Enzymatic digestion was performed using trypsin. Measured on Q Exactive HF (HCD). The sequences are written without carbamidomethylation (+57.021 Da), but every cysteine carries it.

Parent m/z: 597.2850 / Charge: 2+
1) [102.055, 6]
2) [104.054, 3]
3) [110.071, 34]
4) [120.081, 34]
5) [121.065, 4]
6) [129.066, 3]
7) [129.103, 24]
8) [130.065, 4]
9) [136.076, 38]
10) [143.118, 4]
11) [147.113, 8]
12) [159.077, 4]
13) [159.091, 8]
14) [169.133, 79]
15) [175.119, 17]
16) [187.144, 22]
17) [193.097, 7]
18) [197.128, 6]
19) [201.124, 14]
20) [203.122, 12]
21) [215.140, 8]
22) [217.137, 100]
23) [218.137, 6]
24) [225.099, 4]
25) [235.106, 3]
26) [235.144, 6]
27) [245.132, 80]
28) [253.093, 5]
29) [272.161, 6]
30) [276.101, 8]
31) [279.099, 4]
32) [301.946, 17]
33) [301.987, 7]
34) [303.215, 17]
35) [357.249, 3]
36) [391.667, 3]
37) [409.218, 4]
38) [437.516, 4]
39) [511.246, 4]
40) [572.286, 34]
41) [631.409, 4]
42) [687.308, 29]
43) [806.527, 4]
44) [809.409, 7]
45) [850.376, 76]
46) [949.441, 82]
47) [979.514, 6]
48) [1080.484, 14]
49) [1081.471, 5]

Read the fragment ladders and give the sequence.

Taking the precursor at m/z 597.2850 with its charge of 2+, we get a neutral mass of 1192.555 Da.

y ions: C-terminus first, starting mass water plus a proton (19.018):
y1 175.119: +156.101 = R
y3 409.218: +234.099 = a gap that could be A + Y, or F + S, or H + P
y4 572.286: +163.068 = Y
y5 687.308: +115.022 = D
y6 850.376: +163.068 = Y
y7 949.441: +99.065 = V
y8 1080.484: +131.043 = M
From the final y ion to the whole peptide (MH+): 113.08 = L/I

The steps fix LMVYDY<234.099>R, where a mass stands for residues that they leave open. I and L are not distinguished.

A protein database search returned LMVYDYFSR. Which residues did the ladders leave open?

- FS: calculated 234.100, observed 234.099
Peptide mass: 1192.559 Da (calculated).

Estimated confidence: confident, 99%
Labelled peaks: 175.12 (y1 +R), 409.22 (y3 +FS), 572.29 (y4 +Y), 687.31 (y5 +D), 850.38 (y6 +Y), 949.44 (y7 +V), 1080.48 (y8 +M), 245.13 (b2 +LM), 217.14 (a2), 235.11 (internal FS), 279.10 (internal YD), 104.05 (imm M), 120.08 (imm F), 136.08 (imm Y)